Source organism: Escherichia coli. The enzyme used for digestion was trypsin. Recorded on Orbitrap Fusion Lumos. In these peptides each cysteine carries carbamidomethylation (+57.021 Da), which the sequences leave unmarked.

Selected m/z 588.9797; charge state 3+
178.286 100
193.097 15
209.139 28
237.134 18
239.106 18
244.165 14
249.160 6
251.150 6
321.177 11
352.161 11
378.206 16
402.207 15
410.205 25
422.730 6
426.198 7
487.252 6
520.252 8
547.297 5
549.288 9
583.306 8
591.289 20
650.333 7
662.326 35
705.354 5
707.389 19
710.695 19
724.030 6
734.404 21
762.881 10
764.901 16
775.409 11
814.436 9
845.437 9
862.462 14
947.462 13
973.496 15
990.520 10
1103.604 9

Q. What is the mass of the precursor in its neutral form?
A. Neutral mass: 1763.917 Da; formula: (m/z − 1.00728) × 3.

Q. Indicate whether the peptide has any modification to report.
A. None to report.

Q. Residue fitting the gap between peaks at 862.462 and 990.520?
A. The observed gap, 128.058, agrees with the residue mass of glutamine (Q), 128.059.

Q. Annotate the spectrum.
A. 321.177 = y3 | 549.288 = y5 | 734.404 = y7 | 862.462 = y8 | 990.520 = y9 | 1103.604 = y10 | 707.389 = y14++ | 764.901 = y15++ | 814.436 = y16++ | 237.134 = b2 | 352.161 = b3 | 520.252 = b5 | 591.289 = b6 | 662.326 = b7 | 775.409 = b8 | 845.437 = y8-NH3 | 422.730 = y8-H2O++ | 973.496 = y9-NH3 | 487.252 = y9-NH3++ | 209.139 = a2 | 583.306 = prec-NH3+++

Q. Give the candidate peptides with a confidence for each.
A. HVDPAAAIQQGKVESSK (confidence 0.99)